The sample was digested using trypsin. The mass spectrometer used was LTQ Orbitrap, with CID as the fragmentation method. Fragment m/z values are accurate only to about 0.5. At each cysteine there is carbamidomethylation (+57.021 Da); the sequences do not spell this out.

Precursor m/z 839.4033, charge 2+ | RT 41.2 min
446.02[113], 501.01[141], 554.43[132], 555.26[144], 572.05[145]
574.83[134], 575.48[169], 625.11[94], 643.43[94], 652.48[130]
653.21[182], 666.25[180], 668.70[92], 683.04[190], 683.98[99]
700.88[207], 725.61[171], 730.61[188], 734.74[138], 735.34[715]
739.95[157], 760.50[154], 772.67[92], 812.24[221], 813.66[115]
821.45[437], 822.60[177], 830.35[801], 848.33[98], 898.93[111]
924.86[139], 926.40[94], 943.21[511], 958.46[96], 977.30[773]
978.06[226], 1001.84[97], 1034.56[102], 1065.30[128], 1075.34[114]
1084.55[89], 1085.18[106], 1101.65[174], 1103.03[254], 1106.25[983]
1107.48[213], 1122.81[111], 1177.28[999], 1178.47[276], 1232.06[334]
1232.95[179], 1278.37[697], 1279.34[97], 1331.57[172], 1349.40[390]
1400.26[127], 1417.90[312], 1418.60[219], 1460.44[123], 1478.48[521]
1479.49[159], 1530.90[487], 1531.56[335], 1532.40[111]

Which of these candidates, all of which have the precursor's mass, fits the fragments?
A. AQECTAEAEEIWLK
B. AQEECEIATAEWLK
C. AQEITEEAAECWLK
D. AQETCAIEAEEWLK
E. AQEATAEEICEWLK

Final answer: E, AQEATAEEICEWLK. b and y ion matches: 7 for A, 9 for B, 9 for C, 10 for D and 20 for E.

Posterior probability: 0.90
Fragment ions:
446.02 → y3
501.01 → b5
572.05 → b6
683.04 → b7-18
683.98 → b7-18+i
735.34 → y5
739.95 → y12^2
812.24 → b8-18
830.35 → p-18^2
848.33 → y6
943.21 → b9
977.30 → y7
1085.18 → b10-18
1106.25 → y8
1177.28 → y9
1178.47 → y9+i
1232.06 → b11
1232.95 → b11+i
1278.37 → y10
1279.34 → y10+i
1349.40 → y11
1400.26 → b12-18
1460.44 → y12-18
1478.48 → y12
1479.49 → y12+i
1531.56 → b13
1532.40 → b13+i